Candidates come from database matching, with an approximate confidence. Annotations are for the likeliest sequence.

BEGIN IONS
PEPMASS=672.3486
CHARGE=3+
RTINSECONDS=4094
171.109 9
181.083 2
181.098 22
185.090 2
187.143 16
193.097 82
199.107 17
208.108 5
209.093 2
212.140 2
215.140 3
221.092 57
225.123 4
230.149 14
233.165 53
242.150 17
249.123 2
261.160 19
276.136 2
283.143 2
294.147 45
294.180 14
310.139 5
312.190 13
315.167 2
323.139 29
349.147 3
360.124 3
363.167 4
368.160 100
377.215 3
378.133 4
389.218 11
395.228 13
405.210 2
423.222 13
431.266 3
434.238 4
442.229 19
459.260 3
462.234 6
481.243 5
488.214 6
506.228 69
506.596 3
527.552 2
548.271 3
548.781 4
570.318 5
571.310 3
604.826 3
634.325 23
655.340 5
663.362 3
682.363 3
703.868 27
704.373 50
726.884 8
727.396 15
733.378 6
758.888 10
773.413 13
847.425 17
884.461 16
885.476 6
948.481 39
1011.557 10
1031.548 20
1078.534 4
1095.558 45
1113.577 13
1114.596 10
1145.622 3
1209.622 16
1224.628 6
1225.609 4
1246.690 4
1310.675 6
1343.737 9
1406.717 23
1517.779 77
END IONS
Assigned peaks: int. PT-H2O at 181.098, int. TI-CO at 187.143, a2 at 193.097, int. PT at 199.107, int. TI at 215.140, b2 at 221.092, y2-CH4SO at 230.149, int. FI-CO at 233.165, int. IQ at 242.150, int. FT at 249.123, int. FI at 261.160, y2-H2O at 276.136, y2 at 294.147, int. PTI-H2O at 294.180, int. PTI at 312.190, int. TNV at 315.167, int. PDM[Oxidation] at 360.124, int. FTN at 363.167, b3 at 368.160, int. FIQ at 389.218, y4-CH4SO at 442.229, int. PTIF at 459.260, int. FTNV at 462.234, b4 at 481.243, y4-H2O at 488.214, y4 at 506.228, y9++ at 548.271, y5-CH4SO at 570.318, y10++ at 604.826, y5 at 634.325, y11++ at 655.340, y12++ at 703.868, y6 at 733.378, y13-H2O++ at 758.888, y7 at 847.425, y8 at 948.481, y9-CH4SO at 1031.548, y9-NH3 at 1078.534, y9 at 1095.558, y12 at 1406.717, y13-NH3 at 1517.779
ID: GYFIQPTIFTNVKPDM[Oxidation]K
Confidence in the match: 0.99
Next best: none found
Modified residues: oxidation on M16
Theoretical neutral mass: 2014.0234 Da
Mass error: +0.3 ppm
Intensity explained: 74%
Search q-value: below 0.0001
Protein match: Aldehyde dehydrogenase (SMACR_08869, A0A8S8ZEQ2)
Order taken from the database: G1-Y2, P14-D15, M16-K17

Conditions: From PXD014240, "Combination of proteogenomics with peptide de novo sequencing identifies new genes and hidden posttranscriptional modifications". The sample was sourced from Sordaria macrospora. Recorded for this sample: strain: R19027 (wild type); genotype: wild type; genome: PRJNA391581; material: mycelium; time: 7 days; medium: BMM liquid medium; method: trypsin digestion, pH 8. Peptides were produced with trypsin as the protease.